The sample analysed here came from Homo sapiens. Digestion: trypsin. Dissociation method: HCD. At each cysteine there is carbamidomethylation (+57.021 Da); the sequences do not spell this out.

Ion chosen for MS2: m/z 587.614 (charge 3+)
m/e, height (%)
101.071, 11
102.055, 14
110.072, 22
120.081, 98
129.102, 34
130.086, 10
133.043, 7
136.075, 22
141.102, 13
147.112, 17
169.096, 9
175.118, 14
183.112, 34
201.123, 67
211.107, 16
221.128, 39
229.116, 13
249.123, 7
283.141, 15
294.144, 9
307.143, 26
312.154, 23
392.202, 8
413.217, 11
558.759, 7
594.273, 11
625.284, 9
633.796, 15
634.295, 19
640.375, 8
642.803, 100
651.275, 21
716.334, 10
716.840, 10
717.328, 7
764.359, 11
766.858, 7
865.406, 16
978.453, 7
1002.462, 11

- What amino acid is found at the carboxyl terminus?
  Residue: lysine (K).

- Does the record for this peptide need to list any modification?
  None.

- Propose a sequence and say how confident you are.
  EVTFPANHTISQECK
Estimated confidence: 99%
Alternative assignments: none

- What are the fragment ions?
  101.071 -> immonium Q; 102.055 -> a1; 110.072 -> immonium H; 120.081 -> immonium F; 129.102 -> y1-H2O; 130.086 -> y1-NH3; 133.043 -> immonium C(cam); 141.102 -> int(PA-CO); 147.112 -> y1; 169.096 -> int(PA); 201.123 -> a2; 211.107 -> b2-H2O; 221.128 -> int(TF-CO); 229.116 -> b2; 249.123 -> int(TF); 283.141 -> int(PAN); 307.143 -> y2; 312.154 -> b3-H2O; 558.759 -> y9(2+); 594.273 -> y10(2+); 633.796 -> y11-H2O(2+); 634.295 -> y11-NH3(2+); 642.803 -> y11(2+); 651.275 -> y5; 716.334 -> y12(2+); 716.840 -> y12(2+) 13C; 764.359 -> y6; 766.858 -> y13(2+); 865.406 -> y7; 1002.462 -> y8

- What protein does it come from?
  Testis-specific serine/threonine-protein kinase 4 (TSSK4, Q6SA08), residues 254 to 268.